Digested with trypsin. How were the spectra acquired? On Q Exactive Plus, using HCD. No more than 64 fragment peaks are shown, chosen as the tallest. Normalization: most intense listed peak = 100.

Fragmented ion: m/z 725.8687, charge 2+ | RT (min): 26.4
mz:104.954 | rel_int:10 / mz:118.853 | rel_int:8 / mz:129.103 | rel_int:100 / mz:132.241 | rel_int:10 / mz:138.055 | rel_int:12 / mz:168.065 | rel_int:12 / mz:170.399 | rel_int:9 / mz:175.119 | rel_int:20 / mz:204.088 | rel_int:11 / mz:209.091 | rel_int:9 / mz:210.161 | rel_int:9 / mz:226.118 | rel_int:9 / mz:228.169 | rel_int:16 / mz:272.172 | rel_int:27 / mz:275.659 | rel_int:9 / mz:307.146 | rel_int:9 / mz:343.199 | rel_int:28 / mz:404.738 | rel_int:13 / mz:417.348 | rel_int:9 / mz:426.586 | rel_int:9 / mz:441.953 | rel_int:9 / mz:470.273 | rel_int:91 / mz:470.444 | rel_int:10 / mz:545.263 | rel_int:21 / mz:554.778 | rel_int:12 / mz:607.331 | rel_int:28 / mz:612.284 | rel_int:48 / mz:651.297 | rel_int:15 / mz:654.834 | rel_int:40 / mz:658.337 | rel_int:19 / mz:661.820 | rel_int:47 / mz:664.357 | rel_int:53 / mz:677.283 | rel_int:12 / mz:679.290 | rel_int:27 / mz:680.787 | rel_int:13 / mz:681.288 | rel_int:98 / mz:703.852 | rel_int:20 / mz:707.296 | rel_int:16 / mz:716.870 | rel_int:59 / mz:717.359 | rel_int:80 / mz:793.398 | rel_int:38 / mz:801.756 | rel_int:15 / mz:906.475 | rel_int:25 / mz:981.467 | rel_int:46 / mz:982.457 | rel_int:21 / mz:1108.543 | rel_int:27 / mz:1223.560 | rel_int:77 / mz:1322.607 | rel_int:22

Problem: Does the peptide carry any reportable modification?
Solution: No, there is none to report.

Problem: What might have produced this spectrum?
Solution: KVDSDIEGHPTPR
Estimated confidence: near certain, 99%

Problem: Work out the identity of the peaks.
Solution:
* 175.119 = y1
* 272.172 = y2
* 470.273 = y4
* 607.331 = y5
* 664.357 = y6
* 793.398 = y7
* 906.475 = y8
* 1108.543 = y10
* 554.778 = y10 2+
* 1223.560 = y11
* 612.284 = y11 2+
* 1322.607 = y12
* 661.820 = y12 2+
* 228.169 = b2
* 343.199 = b3
* 545.263 = b5
* 658.337 = b6
* 981.467 = b9
* 210.161 = b2-H2O
* 716.870 = p-H2O 2+
* 717.359 = p-NH3 2+

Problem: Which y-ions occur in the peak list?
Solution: y1, y2, y4, y5, y6, y7, y8, y10, y11 and y12.

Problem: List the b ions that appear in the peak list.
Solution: b2, b3, b5, b6 and b9.

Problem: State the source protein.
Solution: Small ribosomal subunit protein uS12 (WBGene00098434, A0A2A6CB07, Pristionchus pacificus), residues 1588 to 1600.